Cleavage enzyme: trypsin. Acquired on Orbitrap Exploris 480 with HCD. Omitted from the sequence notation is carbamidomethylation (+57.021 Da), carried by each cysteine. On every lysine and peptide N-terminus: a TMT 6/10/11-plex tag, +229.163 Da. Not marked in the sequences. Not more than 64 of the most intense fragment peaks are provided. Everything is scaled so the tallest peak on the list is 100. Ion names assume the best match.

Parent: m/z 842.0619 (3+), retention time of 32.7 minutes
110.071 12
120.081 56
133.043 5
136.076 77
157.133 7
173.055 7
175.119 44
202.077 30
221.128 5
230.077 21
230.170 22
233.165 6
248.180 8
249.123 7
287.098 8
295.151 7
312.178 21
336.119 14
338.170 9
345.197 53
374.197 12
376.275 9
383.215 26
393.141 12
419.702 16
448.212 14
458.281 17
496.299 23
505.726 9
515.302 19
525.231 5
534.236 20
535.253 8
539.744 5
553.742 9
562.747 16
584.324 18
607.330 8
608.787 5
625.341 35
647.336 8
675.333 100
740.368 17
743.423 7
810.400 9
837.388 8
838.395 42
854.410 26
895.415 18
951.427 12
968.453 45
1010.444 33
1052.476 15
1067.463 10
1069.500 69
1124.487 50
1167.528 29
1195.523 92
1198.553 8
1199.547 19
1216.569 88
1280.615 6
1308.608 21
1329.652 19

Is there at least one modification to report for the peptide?
Yes, report deamidation on N1.

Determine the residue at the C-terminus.
R (arginine).

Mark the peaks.
110.071	imm H
120.081	imm F
133.043	imm C(cam)
136.076	imm Y
173.055	int. GD
175.119	y1
221.128	int. FT-CO
230.077	int. ND
230.170	cleaved tag
249.123	int. FT
287.098	int. GDGG
295.151	y2-NH3
312.178	y2
336.119	int. YGD
345.197	b1
383.215	y3
393.141	int. YGDG
458.281	b2
496.299	y4
515.302	b3
535.253	y9²⁺
607.330	y5-H2O
608.787	y10²⁺
625.341	y5
647.336	a4
675.333	b4
740.368	y6
810.400	a5
837.388	y7-NH3
838.395	b5
854.410	y7
895.415	b6
951.427	y8-NH3
968.453	y8
1010.444	b7
1052.476	y9-NH3
1067.463	b8
1069.500	y9
1124.487	b9
1167.528	a10
1195.523	b10
1198.553	y10-H2O
1199.547	y10-NH3
1216.569	y10
1280.615	a11
1308.608	b11
1329.652	y11

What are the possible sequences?
N(deam)LGCYGDGGAIFTNNDELAHR, probability 99%

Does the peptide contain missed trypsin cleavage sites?
The peptide contains none.

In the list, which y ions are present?
y1, y2, y3, y4, y5, y6, y7, y8, y9, y10 and y11.

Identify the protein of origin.
DegT/DnrJ/EryC1/StrS family aminotransferase (EG352_00270, A0AAD0YS62, Chryseobacterium indologenes), residues 193 to 213; the same sequence is also encoded elsewhere (other genes: 2).